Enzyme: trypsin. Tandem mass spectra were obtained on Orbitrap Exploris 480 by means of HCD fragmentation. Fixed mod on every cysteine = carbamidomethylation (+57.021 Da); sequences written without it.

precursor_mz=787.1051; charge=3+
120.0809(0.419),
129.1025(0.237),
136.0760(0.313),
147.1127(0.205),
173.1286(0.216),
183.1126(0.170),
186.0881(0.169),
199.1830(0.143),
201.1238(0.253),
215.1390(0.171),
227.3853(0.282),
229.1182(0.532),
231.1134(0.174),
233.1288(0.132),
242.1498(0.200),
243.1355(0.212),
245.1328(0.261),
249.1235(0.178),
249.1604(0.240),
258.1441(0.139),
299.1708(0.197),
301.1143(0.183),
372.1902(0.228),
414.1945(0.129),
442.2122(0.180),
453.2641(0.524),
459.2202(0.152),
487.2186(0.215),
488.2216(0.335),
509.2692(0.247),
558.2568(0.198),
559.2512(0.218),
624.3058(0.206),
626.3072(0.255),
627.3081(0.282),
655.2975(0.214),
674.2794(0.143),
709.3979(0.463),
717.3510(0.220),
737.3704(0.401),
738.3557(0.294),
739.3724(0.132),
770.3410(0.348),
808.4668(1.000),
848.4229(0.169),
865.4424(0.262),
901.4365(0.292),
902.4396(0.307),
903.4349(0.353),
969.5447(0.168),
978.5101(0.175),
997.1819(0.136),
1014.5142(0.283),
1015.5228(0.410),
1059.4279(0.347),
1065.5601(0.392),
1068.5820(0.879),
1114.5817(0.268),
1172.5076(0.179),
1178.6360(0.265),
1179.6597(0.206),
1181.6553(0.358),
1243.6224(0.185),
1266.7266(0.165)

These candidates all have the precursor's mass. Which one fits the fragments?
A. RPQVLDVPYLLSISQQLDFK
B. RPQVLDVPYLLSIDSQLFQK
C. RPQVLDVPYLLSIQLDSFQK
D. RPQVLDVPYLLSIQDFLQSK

Answer: C, RPQVLDVPYLLSIQLDSFQK. Count the b and y ions that match: 10 for A, 11 for B, 14 for C and 11 for D.

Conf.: near certain
Explained peaks:
- imm F, 120.0809
- y1-18, 129.1025
- imm Y, 136.0760
- y1, 147.1127
- y2-17, 258.1441
- b8^2, 453.2641
- y4, 509.2692
- y5, 624.3058
- b6, 709.3979
- y6, 737.3704
- b7, 808.4668
- y7-17, 848.4229
- y7, 865.4424
- b17^2, 969.5447
- y8, 978.5101
- y9, 1065.5601
- b9, 1068.5820
- y10, 1178.6360
- b10, 1181.6553